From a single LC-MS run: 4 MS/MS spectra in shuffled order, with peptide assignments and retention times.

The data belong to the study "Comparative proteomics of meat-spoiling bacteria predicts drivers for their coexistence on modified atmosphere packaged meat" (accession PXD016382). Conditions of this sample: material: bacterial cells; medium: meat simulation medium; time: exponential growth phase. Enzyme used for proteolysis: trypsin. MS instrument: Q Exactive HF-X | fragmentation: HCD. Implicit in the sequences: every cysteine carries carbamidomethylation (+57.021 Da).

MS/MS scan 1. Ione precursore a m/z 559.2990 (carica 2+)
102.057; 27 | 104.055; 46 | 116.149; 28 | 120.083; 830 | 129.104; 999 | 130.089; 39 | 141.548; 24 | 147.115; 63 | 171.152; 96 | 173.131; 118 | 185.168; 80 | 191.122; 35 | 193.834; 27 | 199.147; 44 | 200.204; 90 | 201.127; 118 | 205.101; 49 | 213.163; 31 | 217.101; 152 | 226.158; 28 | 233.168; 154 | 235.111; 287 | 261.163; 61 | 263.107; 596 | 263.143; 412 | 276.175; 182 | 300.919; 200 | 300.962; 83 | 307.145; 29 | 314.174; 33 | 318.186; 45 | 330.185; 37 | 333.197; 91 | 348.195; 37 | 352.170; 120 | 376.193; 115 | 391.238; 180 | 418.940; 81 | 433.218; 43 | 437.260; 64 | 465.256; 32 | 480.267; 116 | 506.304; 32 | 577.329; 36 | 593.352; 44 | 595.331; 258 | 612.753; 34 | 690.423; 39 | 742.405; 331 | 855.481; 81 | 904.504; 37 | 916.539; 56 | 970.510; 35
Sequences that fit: {"FDIFGFKPF": "99%"}
Annotation:
y2	263.143
y3	391.238
y5	595.331
y6	742.405
y7	855.481
y8	970.510
b2	263.107
b3	376.193
a2	235.111
a3	348.195
int(FG)	205.101
int(KP)	226.158
int(IF-28)	233.168
int(IF)	261.163
int(FK)	276.175
int(IFG)	318.186
int(GFK)	333.197
int(FGF)	352.170
int(IFGF)	465.256
int(FGFK)	480.267
imm F	120.083
Eluted at 66.8 min

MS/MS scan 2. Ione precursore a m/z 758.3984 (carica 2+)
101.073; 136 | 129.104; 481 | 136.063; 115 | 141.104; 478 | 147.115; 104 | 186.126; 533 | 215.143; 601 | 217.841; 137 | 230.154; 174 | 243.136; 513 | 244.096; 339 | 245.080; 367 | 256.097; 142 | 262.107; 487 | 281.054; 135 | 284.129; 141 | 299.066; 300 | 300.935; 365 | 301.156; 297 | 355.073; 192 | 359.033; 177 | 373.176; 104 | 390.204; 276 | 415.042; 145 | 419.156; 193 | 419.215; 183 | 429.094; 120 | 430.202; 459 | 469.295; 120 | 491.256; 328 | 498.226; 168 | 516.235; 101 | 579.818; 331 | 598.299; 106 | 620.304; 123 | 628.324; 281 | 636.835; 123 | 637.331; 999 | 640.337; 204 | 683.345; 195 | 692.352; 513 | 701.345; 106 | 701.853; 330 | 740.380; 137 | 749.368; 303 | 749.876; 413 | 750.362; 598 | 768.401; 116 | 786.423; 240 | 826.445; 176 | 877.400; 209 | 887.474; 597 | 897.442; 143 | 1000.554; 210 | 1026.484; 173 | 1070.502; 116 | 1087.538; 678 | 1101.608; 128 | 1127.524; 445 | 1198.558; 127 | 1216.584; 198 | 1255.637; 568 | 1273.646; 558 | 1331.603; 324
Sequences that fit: {"IEN(+0.98)GTITSETGHKK": "99%"}
Annotation:
y1	147.115
y4	469.295
y7	786.423
y8	887.474
y9	1000.554
y10	1101.608
y11^2+	579.818
y12	1273.646
y12^2+	637.331
y13^2+	701.853
b2	243.136
b5	516.235
y1-18	129.104
y7-18	768.401
y12-18	1255.637
y12-18^2+	628.324
b5-18	498.226
a2	215.143
p-17^2+	749.876
Eluted at 24.9 min

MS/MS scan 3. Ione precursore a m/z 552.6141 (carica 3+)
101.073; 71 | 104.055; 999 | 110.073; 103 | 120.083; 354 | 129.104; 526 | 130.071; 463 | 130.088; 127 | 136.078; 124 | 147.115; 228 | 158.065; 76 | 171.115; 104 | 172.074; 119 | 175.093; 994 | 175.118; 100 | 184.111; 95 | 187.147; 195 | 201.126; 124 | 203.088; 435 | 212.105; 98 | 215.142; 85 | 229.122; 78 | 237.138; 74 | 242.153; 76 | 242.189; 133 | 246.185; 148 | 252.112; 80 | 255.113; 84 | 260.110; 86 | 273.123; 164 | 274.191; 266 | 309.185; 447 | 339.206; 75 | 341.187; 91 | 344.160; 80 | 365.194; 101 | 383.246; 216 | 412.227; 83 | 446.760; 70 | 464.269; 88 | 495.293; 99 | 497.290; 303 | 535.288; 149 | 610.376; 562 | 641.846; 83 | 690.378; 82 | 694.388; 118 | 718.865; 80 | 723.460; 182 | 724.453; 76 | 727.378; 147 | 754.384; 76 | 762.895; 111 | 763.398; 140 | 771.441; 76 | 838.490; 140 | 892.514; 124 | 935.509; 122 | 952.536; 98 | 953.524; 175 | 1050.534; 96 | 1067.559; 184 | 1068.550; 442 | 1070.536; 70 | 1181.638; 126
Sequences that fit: {"MAGNTLDN(+0.98)DILNHVK": "95%"}
Annotation:
y1	147.115
y2	246.185
y3	383.246
y4	497.290
y5	610.376
y6	723.460
y7	838.490
y8	953.524
y9	1068.550
y10	1181.638
y11^2+	641.846
y13^2+	727.378
y14^2+	762.895
b2	203.088
b3	260.110
y1-18	129.104
y1-17	130.088
y8-18	935.509
y9-18	1050.534
y13-17^2+	718.865
y14-17^2+	754.384
a2	175.093
int(GN)	172.074
int(TL-28)	187.147
int(LD-28)	201.126
int(TL)	215.142
int(LD)	229.122
int(HV)	237.138
int(NH)	252.112
int(GNT-18)	255.113
int(GNT)	273.123
int(AGNT)	344.160
int(LNHV)	464.269
imm M	104.055
imm H	110.073
y14^2+ isotope	763.398
Eluted at 48.0 min

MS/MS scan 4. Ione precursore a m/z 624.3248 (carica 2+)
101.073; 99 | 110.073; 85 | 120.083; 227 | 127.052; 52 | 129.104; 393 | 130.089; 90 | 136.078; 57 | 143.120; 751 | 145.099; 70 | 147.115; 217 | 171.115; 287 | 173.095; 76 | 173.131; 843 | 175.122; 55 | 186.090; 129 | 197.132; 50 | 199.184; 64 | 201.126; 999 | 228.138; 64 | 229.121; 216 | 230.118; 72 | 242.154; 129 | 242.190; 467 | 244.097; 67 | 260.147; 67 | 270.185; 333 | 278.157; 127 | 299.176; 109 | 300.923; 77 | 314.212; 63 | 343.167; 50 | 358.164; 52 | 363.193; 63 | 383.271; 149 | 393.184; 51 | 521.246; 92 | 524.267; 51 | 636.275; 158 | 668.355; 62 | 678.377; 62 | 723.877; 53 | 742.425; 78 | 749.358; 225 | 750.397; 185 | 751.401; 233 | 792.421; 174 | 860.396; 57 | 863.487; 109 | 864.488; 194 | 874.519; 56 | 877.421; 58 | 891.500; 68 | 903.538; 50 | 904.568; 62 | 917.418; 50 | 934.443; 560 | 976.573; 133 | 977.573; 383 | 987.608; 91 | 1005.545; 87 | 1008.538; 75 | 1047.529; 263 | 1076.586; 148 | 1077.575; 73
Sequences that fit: {"SLLGQLN(+0.98)QDMK": "98%"}
Annotation:
y1	147.115
y2	278.157
y3	393.184
y4	521.246
y5	636.275
y6	749.358
y7	877.421
y8	934.443
y9	1047.529
y9^2+	524.267
b2	201.126
b3	314.212
y1-18	129.104
y1-17	130.089
y2-18	260.147
y7-17	860.396
y8-17	917.418
a2	173.131
int(LGQ)	299.176
imm Q	101.073
Eluted at 53.7 min